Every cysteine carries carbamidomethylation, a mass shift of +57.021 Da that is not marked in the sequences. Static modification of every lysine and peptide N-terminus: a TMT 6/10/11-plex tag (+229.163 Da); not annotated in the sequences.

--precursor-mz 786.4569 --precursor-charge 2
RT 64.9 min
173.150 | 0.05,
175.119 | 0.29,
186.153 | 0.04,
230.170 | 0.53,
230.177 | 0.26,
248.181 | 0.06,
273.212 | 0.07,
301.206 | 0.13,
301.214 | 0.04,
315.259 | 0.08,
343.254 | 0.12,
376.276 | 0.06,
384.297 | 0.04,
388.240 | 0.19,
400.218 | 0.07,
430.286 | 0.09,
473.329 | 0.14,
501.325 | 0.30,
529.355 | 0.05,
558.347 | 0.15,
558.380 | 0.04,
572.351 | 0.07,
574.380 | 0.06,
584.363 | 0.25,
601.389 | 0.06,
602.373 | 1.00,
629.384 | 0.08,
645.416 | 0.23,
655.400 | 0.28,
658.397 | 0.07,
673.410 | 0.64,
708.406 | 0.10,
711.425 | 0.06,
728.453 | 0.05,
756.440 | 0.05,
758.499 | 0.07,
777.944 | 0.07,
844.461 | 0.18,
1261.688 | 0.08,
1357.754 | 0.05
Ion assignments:
175.119 → y1
501.325 → y4
728.453 → y6
343.254 → b1
430.286 → b2
529.355 → b3
658.397 → b4
844.461 → b6
711.425 → b5-H2O
315.259 → a1
777.944 → precursor-NH3++
230.170 → tag ion
Proposed peptide: LSVEADINGLRR (0.99)
Modified residues: only the fixed ones; Elemental formula: C64[13C]4H119N20[15N]O21; Source protein: Keratin, type I cytoskeletal 17 (KRT17, Q04695); Position in protein: 181-192

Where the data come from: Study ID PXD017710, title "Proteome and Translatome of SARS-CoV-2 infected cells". The material is from Homo sapiens. Conditions of this sample: run type: fraction series; material: cells; fraction: 5. The peptides come from proteins digested with trypsin. Note that the data were acquired on Q Exactive HF with HCD fragmentation.